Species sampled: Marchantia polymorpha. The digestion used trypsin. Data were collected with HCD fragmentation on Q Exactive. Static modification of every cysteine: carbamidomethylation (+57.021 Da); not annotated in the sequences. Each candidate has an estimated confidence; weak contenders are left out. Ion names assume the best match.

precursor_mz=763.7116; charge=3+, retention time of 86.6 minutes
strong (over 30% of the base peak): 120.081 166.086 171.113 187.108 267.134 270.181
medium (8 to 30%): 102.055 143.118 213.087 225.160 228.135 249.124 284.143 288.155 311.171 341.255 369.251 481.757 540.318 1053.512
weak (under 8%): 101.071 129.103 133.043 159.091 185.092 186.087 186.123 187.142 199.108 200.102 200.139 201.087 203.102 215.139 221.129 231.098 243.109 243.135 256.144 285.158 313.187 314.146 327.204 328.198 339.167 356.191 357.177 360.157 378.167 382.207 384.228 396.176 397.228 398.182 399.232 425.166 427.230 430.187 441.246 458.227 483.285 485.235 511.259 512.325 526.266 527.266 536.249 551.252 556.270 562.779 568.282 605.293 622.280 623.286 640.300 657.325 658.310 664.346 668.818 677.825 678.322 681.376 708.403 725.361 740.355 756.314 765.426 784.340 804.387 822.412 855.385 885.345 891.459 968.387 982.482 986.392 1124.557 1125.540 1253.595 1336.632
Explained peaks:
166.086  y1
267.134  y2
396.176  y3
171.113  b2
270.181  b3
369.251  b4
540.318  b7
708.403  b9
765.426  b10
982.482  b12
1053.512  b13
1124.557  b14
1253.595  b15
249.124  y2-H2O
378.167  y3-H2O
605.293  y6-H2O
804.387  y8-H2O
1336.632  b16-H2O
143.118  a2
341.255  a4
186.087  internal QG
187.142  internal TL-CO
200.102  internal AQ
201.087  internal AE
203.102  internal ET-CO
213.087  internal ET-H2O
215.139  internal TL
228.135  internal GGI
231.098  internal ET
243.109  internal QGG
243.135  internal IE
313.187  internal LAQ
314.146  internal AQGG
327.204  internal AVVG
356.191  internal QGGI
357.177  internal GGIE
101.071  Q immonium
102.055  E immonium
120.081  F immonium
133.043  C(cam) immonium
Assignment: VAVVGGGPAGGCAAETLAQGGIETF
How sure: 99%
Mods: only the fixed ones | Calculated monoisotopic mass: 2288.1107 Da | Intensity explained: 55% | Cleavages seen: 13 of 24 | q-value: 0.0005 | Neutral mass: 2288.113 Da | Cleavage: one end was not made by the enzyme